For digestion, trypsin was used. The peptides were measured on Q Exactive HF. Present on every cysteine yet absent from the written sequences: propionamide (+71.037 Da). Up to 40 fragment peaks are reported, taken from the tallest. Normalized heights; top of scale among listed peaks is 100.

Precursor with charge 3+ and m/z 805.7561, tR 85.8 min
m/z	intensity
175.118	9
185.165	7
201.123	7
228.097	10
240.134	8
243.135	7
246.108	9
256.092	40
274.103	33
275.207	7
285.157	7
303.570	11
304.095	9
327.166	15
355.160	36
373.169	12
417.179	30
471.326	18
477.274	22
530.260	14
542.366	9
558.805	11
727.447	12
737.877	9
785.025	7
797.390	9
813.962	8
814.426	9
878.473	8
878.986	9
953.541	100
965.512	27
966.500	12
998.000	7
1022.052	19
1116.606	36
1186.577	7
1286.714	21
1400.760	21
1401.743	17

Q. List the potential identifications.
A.
  DGTVLCELINGLYPEGQAPVKK (0.99)

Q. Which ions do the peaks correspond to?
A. 275.207: y2; 471.326: y4; 542.366: y5; 727.447: y7; 953.541: y9; 477.274: y9 2+; 1116.606: y10; 558.805: y10 2+; 1286.714: y12; 1400.760: y13; 813.962: y15 2+; 965.512: y17 2+; 1022.052: y18 2+; 274.103: b3; 373.169: b4; 1186.577: b11; 256.092: b3-H2O; 355.160: b4-H2O; 246.108: a3; 201.123: internal TV; 243.135: internal EL; 285.157: internal ING; 304.095: internal CE; 417.179: internal LCE; 530.260: internal LCEL

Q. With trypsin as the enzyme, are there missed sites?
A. Yes: after K21 (1 in all).

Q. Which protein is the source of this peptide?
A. Transgelin-2 (TAGLN2, Q5E9F5), residues 58 to 79; the same sequence is also encoded elsewhere (other genes: 1).

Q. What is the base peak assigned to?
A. m/z 953.541 is due to y9, that is, the last 9 residues (PEGQAPVKK), charge 1+.

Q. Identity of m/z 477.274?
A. The peak at m/z 477.274 is y9 2+: the last 9 residues (PEGQAPVKK), charge 2+.